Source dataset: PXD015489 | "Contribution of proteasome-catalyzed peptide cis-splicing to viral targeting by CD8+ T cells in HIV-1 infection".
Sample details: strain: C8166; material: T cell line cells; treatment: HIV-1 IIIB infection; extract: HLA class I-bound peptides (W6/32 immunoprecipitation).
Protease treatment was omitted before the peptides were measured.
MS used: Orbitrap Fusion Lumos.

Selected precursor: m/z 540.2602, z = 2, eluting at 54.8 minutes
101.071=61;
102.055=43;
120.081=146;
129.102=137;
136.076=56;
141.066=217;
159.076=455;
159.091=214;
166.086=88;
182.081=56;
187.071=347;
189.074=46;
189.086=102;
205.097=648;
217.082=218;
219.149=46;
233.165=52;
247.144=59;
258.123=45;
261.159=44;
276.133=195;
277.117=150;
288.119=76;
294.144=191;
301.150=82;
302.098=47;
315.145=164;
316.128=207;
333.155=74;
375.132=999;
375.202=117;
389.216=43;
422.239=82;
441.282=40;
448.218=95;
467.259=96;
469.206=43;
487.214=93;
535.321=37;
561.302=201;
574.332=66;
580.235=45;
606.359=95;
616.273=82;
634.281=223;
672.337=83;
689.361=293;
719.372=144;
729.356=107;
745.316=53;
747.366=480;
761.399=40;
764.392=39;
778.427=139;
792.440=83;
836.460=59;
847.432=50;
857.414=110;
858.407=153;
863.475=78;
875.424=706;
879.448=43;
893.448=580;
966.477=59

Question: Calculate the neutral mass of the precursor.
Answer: Computed: 1078.506 Da. Method: (m/z − 1.00728) × 2.

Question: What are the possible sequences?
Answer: GEDGKFIQW
Estimated probability: 99%

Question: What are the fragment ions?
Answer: y1 (205.10), y2 (333.16), y6 (778.43), y7 (893.45), b2 (187.07), b3 (302.10), b5 (487.21), b6 (634.28), b7 (747.37), b8 (875.42), y2-18 (315.15), y2-17 (316.13), y6-17 (761.40), b5-18 (469.21), b6-18 (616.27), b7-18 (729.36), b8-18 (857.41), a2 (159.08), a7 (719.37), a8 (847.43), internal FI-28 (233.17), internal FI (261.16), internal DGK (301.15), internal FIQ (389.22), internal DGKF (448.22), imm. Q (101.07), imm. E (102.06), imm. F (120.08), imm. W (159.09)

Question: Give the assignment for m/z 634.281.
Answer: The peak at m/z 634.281 comes from b6, that is, the first 6 residues (GEDGKF), charge 1+.

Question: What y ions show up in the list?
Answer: y1, y2, y6 and y7.